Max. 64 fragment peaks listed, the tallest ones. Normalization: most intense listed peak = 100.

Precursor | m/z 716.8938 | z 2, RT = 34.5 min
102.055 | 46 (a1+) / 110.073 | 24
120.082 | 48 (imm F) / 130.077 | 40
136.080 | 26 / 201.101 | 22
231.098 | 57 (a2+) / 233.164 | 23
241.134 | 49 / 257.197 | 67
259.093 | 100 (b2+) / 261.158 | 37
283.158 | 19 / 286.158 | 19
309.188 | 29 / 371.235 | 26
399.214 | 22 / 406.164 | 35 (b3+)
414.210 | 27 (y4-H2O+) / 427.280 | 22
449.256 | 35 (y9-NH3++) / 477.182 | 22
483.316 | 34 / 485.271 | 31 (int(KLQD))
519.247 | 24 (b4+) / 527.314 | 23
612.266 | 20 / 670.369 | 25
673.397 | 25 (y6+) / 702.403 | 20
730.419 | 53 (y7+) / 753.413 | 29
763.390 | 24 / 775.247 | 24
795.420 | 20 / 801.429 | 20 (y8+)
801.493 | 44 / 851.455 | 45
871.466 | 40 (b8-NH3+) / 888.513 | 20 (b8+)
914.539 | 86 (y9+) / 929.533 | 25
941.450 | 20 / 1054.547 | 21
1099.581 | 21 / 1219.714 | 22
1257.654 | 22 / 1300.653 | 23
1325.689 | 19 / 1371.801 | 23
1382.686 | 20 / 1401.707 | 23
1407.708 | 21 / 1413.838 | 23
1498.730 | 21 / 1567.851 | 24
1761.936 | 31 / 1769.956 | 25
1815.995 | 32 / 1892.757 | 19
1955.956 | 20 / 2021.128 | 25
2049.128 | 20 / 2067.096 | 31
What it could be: {"EEFLIAGKLQDGL": "99%"}
Modifications: none; Theoretical neutral mass: 1431.7609 Da; Precursor error: +8.4 ppm; Matched intensity: 33%; Backbone bonds with an ion: 7 of 12; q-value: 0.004; Source protein: Metalloproteinase inhibitor 1 (TIMP1, P01033); Order taken from the database: L9-L13

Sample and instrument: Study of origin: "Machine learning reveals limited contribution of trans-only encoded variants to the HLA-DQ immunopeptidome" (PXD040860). Species sampled: Homo sapiens. Sample conditions: run type: fraction series; strain: IHW09043; material: HLA-homozygous B lymphoblastoid cells; medium: RPMI with 15% fetal bovine serum and sodium pyruvate; extract: HLA-DQ-bound peptides (SPVL3 antibody affinity eluate); fraction: RP-HPLC fraction 25. Proteolytic digestion was not part of the sample preparation. The instrument used was TripleTOF 5600.